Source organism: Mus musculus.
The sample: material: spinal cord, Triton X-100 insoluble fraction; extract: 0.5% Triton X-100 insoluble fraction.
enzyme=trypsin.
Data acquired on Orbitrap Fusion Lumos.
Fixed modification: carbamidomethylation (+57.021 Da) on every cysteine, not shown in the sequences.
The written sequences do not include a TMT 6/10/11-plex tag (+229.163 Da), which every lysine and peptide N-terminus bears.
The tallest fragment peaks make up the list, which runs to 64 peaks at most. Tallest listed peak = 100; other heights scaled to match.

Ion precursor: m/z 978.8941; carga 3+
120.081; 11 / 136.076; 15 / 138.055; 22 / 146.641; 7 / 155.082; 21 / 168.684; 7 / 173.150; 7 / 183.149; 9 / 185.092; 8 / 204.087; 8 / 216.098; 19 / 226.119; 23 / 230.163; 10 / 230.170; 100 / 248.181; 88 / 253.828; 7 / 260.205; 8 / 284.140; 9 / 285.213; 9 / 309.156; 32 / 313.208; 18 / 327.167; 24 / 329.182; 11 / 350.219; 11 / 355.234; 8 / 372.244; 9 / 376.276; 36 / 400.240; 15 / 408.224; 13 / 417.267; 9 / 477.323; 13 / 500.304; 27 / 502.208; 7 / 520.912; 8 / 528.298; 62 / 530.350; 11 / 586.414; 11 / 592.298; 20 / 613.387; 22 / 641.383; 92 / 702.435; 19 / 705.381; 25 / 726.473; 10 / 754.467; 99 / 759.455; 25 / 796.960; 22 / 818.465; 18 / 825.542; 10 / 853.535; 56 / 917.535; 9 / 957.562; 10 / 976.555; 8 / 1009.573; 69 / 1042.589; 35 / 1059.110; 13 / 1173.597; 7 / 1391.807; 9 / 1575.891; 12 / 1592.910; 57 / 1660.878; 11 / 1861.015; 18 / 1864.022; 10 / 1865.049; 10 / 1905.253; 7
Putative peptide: M[+15.9949]SQLLVPGATVPSPLRPWGPQTK
Confidence: 90%
Runners-up: nothing close
Modifications: oxidation on M1
Formula: C128[13C]8H222N32[15N]2O35S
Monoisotopic mass: 2933.6567 Da
Bonds covered: 10 of 22
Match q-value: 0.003
Taxon: Mus musculus
Residues the ladder does not order: M1-Q3, P7-V11, P12-R16, P17-W18, P20-Q21
Labelled peaks: int. PGA = 226.12, y2-H2O 2+ = 230.16, intact tag = 230.17, int. PQT-H2O = 309.16, int. PQT = 327.17, int. SQL = 329.18, int. QLL = 355.23, y1 = 376.28, b2-CH4SO = 400.24, y2 = 477.32, b3-CH4SO = 528.30, b3 = 592.30, b4-CH4SO = 641.38, y4 = 702.44, b4 = 705.38, b5-CH4SO = 754.47, y5 = 759.46, y12 2+ = 796.96, b5 = 818.47, b6-CH4SO = 853.54, b6 = 917.54, p-CH4SO 3+ = 957.56, y17 2+ = 1009.57, y7 = 1042.59, y18 2+ = 1059.11, y10-NH3 = 1391.81, y12-NH3 = 1575.89, y12 = 1592.91